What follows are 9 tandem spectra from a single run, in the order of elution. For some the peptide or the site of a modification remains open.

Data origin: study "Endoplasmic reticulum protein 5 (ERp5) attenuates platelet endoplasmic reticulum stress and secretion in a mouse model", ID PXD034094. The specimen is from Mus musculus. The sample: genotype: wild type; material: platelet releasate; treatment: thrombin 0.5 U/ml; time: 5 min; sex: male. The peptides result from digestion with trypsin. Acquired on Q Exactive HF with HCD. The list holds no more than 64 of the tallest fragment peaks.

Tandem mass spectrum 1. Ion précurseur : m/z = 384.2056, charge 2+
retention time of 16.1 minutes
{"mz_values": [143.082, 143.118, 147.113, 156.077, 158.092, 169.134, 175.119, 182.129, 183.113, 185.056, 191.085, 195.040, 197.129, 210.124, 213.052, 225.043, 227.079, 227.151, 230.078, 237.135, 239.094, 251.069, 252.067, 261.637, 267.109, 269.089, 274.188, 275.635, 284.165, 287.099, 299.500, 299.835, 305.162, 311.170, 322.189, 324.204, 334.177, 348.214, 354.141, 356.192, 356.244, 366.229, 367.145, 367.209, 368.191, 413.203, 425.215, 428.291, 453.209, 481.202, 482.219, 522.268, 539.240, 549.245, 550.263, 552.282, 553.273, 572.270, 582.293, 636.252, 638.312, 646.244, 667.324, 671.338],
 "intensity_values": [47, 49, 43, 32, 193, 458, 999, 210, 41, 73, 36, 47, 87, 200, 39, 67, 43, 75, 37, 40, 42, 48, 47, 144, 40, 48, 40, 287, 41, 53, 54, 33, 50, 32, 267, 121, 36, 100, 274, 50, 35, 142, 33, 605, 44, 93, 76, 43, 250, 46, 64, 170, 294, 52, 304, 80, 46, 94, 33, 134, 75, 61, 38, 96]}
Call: unidentified

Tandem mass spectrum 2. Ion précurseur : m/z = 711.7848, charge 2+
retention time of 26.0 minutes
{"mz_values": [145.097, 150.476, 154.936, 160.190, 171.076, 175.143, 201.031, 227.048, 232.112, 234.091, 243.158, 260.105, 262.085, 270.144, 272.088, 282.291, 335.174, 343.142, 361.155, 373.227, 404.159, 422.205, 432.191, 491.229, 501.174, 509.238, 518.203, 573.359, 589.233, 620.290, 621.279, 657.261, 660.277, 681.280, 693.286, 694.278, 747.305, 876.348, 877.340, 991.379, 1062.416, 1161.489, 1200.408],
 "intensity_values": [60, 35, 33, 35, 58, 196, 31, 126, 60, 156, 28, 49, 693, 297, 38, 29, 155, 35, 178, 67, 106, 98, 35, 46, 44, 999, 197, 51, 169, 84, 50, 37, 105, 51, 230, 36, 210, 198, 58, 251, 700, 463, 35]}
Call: TC(cam)VADESAANC(cam)D(-h2o)K (0.90)
Chemical formula: C54H87N17O24S2 | Monoisotopic mass: 1421.5551 Da | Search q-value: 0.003 | Stretches of unproven order: T1-C2, C11-K13
Peaks accounted for:
y10: 1062.416
b2: 262.085
y11: 1161.489
y9: 991.379
y7: 747.305
y8: 876.348
y4: 518.203
b3: 361.155
y5: 589.233
a2: 234.091
y3: 404.159
y6: 660.277
C(cam)V-CO internal: 232.112
C(cam)V internal: 260.105
y4-NH3: 501.174
b3-H2O: 343.142
b4: 432.191

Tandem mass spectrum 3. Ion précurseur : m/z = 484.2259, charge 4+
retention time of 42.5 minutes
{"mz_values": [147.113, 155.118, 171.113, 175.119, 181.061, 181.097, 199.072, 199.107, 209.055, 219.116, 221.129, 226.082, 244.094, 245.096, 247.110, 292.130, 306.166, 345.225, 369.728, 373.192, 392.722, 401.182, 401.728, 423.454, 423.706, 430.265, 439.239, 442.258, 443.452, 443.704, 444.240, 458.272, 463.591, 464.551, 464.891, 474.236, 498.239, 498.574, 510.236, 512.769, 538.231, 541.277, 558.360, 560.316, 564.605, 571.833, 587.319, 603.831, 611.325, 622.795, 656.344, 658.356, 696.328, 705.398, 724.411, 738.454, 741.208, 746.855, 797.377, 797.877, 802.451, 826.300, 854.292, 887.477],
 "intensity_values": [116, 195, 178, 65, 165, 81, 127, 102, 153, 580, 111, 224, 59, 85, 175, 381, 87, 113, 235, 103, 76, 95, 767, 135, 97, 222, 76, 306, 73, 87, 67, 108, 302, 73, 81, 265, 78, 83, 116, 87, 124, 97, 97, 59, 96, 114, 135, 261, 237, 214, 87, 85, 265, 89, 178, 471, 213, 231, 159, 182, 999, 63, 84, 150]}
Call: ENPTTFM(diox)GHYLHEVAR (0.90)
Chemical formula: C84H124N24O27S | Monoisotopic mass: 1932.8788 Da | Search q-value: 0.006 | Stretches of unproven order: E1-N2, H12-E13, V14-A15
Peaks accounted for:
y11++: 696.328
y5: 611.325
y12++: 746.855
b2-H2O: 226.082
y10++: 622.795
y13++ iso1: 797.877
y6: 724.411
y13++: 797.377
y7: 887.477
y14++++: 423.454
y3: 345.225
y14++++ iso1: 423.706
y9++: 541.277
y5++: 306.166
y8++: 512.769
y12+++ iso1: 498.574
y12+++: 498.239
y11+++: 464.551
y7++: 444.240
y1: 175.119
b2: 244.094

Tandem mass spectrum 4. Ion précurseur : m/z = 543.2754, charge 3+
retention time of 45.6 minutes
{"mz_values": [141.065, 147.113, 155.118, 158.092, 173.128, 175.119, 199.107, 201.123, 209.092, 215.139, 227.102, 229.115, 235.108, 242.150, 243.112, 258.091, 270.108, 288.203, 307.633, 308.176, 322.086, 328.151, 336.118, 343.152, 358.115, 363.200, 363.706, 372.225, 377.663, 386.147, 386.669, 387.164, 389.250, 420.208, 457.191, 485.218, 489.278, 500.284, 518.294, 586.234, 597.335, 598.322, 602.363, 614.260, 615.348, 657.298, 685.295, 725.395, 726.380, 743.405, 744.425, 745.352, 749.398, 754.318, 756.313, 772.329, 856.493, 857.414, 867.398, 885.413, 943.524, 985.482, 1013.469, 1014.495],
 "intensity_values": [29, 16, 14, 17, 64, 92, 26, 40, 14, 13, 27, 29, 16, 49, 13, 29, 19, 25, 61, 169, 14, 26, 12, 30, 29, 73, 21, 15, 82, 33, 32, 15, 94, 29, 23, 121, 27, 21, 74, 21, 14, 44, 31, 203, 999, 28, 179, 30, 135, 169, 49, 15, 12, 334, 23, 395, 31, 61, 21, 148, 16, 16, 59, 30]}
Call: no confident match

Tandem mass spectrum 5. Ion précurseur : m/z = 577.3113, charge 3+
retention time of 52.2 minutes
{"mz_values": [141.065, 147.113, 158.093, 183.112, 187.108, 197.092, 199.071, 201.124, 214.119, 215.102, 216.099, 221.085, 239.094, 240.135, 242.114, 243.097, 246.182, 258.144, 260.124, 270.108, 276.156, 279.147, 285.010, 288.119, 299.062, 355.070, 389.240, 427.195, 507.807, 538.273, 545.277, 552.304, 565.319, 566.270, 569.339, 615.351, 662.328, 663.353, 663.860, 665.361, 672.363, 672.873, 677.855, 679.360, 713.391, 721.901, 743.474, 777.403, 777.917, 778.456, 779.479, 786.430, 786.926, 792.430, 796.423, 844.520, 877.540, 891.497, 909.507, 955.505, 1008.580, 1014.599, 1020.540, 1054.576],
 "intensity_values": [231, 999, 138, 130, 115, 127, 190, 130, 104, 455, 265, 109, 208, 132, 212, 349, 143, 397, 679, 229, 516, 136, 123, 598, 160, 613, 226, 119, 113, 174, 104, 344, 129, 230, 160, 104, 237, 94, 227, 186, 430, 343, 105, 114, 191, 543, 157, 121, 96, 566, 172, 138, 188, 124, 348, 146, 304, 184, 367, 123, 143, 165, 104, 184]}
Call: (cam)-TEVNTNHVLIYIEK (0.75); or TE(cam)VNTNHVLIYIEK (0.10)
Peaks accounted for, assuming the first:
y1: 147.113
a2: 260.124
b2: 288.119
y12++: 721.901
y2: 276.156
y11++: 672.363
y2-H2O: 258.144
y4: 552.304
y7: 877.540
NT internal: 216.099
b2-H2O: 270.108
y11-NH3++: 663.860
y3: 389.240
y12-NH3++: 713.391
y13++ iso1: 786.926
y8: 1014.599
y13++: 786.430
b7++: 427.195
y8++: 507.807
VN internal: 214.119
y10++: 615.351
y13-NH3++: 777.917

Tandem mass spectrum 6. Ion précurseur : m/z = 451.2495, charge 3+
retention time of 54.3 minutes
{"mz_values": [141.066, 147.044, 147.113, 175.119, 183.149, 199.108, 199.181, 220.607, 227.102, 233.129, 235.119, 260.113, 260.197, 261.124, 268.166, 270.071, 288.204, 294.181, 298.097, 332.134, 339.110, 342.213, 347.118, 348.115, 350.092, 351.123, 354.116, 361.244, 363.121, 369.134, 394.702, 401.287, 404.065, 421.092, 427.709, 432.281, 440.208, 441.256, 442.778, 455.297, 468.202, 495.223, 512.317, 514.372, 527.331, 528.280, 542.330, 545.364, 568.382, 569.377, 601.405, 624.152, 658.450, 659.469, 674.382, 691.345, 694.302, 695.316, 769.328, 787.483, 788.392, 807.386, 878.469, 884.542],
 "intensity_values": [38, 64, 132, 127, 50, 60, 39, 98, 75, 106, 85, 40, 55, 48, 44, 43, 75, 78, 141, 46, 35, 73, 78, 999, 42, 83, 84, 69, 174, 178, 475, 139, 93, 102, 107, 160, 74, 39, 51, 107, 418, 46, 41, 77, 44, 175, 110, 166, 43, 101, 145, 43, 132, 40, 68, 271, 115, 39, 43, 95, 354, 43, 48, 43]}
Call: HC(cam)AVPQ(deam)LIATLK (0.98)
Chemical formula: C60H102N16O17S | Monoisotopic mass: 1350.7330 Da | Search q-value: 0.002 | Stretches of unproven order: H1-C2, P5-Q6
Peaks accounted for:
b4: 468.202
b3: 369.134
y5: 545.364
y4: 432.281
b2: 298.097
y6: 658.450
y1: 147.113
b6: 694.302
b3-H2O: 351.123
a4: 440.208
y3: 361.244
y2: 260.197
y8++: 442.778
AVP internal: 268.166
y8: 884.542
b7: 807.386

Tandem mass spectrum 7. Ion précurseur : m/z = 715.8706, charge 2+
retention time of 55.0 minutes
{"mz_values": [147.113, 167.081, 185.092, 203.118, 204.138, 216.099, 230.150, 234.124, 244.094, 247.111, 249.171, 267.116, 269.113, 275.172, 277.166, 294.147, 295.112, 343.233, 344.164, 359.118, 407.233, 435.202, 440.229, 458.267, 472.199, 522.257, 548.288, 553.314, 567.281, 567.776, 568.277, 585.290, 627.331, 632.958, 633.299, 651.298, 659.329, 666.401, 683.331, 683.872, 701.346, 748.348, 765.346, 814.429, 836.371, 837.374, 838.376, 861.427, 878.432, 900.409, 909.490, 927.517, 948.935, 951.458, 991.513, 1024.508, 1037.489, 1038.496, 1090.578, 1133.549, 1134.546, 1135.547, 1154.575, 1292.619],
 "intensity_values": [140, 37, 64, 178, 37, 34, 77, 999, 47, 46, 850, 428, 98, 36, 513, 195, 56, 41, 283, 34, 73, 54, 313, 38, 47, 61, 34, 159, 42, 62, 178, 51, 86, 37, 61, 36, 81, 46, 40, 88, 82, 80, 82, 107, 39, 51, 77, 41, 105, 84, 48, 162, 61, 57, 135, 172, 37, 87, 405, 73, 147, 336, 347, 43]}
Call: (+26)-IHYLLNEDIM(ox)K (0.80)
Peaks accounted for:
a2: 249.171
b2: 277.166
y9-CH4SO: 1090.578
y9: 1154.575
b3: 440.229
y2: 294.147
b8: 1024.508
y8-CH4SO: 927.517
b4: 553.314
y1: 147.113
y8: 991.513
y7-CH4SO: 814.429
y7: 878.432
p-CH4SO++: 683.872
y6-CH4SO: 701.346
y6: 765.346
y2-CH4SO: 230.150
y3: 407.233
y5-H2O: 633.299
y4: 522.257
b7: 909.490
b5: 666.401
y3-CH4SO: 343.233
y5: 651.298
NED internal: 359.118

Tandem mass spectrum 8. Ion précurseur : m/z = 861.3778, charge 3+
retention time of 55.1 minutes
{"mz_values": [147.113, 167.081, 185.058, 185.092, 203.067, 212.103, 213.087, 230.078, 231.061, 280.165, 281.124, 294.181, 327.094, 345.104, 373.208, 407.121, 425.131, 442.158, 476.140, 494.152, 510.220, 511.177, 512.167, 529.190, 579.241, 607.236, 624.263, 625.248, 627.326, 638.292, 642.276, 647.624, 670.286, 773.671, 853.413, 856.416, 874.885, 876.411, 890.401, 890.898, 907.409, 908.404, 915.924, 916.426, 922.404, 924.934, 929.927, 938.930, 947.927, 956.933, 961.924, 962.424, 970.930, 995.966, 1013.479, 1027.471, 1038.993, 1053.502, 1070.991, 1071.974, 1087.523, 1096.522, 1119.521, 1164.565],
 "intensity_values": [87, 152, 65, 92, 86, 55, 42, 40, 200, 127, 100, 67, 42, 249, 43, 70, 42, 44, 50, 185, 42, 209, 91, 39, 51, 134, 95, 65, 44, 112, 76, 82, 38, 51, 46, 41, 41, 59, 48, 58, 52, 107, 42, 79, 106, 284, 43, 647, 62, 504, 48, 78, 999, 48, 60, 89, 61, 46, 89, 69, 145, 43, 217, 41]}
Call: DDNPSLPPFERPEAEAM(ox)C(cam)TS(fo)FK (0.20); or DDNPSLPPFERPEAEAM(ox)C(cam)T(fo)SFK (0.15)
Peaks accounted for, assuming the first:
y16++: 970.930
y16-CH4SO++: 938.930
b3: 345.104
y19++: 1119.521
b5-H2O: 511.177
b2: 231.061
PS-H2O internal: 167.081
y19-CH4SO++: 1087.523
y15++: 922.404
b6-H2O: 624.263
PS internal: 185.092
b5-NH3: 512.167
y18++: 1070.991
y17++: 1027.471
y1: 147.113
a2: 203.067
y16-NH3++: 962.424
b6: 642.276
y2: 294.181
b6-NH3: 625.248
b17-H2O++: 947.927
y18-CH4SO++: 1038.993
y15-CH4SO++ iso1: 890.898
NP internal: 212.103
y15-CH4SO++: 890.401
y16-H2O++: 961.924
PPFER internal: 627.326
b4: 442.158
b3-H2O: 327.094
b4-NH3: 425.131
b16-NH3++: 874.885
DN internal: 230.078
b5: 529.190
y5: 670.286

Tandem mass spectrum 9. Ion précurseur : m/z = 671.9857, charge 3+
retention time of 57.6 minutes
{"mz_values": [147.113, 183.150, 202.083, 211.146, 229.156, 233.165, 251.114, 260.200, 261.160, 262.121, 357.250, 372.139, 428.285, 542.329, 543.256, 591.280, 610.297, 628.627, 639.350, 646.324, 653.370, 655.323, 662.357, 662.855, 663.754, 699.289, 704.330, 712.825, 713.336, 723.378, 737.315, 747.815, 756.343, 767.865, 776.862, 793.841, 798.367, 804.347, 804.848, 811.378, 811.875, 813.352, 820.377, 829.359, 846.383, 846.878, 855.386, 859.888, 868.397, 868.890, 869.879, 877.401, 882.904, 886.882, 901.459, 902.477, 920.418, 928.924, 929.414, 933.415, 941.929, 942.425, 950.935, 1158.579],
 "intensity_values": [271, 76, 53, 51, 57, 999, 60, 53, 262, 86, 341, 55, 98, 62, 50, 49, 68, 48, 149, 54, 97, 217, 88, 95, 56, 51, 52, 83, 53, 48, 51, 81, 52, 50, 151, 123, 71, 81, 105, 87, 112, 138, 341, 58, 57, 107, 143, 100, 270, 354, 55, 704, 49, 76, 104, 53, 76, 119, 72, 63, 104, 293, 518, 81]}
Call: IFNSGADLSGITEENAPLK plus a calcium ion in place of two protons (+37.947 Da), site not determined (0.90)
Peaks accounted for:
a2: 233.165
y17++: 877.401
y18++: 950.935
y17-NH3++: 868.890
y3: 357.250
y16++: 820.377
y18-NH3++: 942.425
y1: 147.113
y17-H2O++: 868.397
b2: 261.160
y15++: 776.862
y16-H2O++ iso1: 811.875
y8: 901.459
y18-H2O++: 941.929
y4: 428.285
y6-H2O: 653.370
y16-H2O++: 811.378
FN internal: 262.121
y13++: 712.825
PL-CO internal: 183.150
y5: 542.329
y2: 260.200
NS internal: 202.083
PL internal: 211.146
y15-H2O++: 767.865